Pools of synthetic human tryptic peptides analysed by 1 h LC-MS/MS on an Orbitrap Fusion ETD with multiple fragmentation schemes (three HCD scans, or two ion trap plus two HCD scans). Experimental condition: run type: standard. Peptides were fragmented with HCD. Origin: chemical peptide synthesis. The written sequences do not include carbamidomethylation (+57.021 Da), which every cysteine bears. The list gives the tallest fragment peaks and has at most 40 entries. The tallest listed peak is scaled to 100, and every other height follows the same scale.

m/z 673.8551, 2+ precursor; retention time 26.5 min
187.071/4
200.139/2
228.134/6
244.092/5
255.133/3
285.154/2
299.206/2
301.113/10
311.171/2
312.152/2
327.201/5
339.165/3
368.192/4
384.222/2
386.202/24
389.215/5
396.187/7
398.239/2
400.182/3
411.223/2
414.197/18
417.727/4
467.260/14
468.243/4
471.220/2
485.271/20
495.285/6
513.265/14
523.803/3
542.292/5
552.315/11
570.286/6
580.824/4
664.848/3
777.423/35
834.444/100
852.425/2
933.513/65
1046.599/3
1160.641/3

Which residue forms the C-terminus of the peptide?
That is lysine (K).

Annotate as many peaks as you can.
187.071 = b2; 228.134 = GGI internal; 244.092 = b3; 301.113 = b4; 327.201 = GGIV internal; 386.202 = a5; 389.215 = y8^2; 396.187 = b5-H2O; 398.239 = y4; 414.197 = b5; 417.727 = y9^2; 467.260 = y10^2; 485.271 = a6; 513.265 = b6; 523.803 = y11^2; 542.292 = a7; 552.315 = y6; 570.286 = b7; 580.824 = y13^2; 664.848 = prec-H2O^2; 777.423 = y8; 834.444 = y9; 852.425 = b10; 933.513 = y10; 1046.599 = y11; 1160.641 = y13

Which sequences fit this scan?
GEGGIVGPQGPPGPK
P(correct): 99%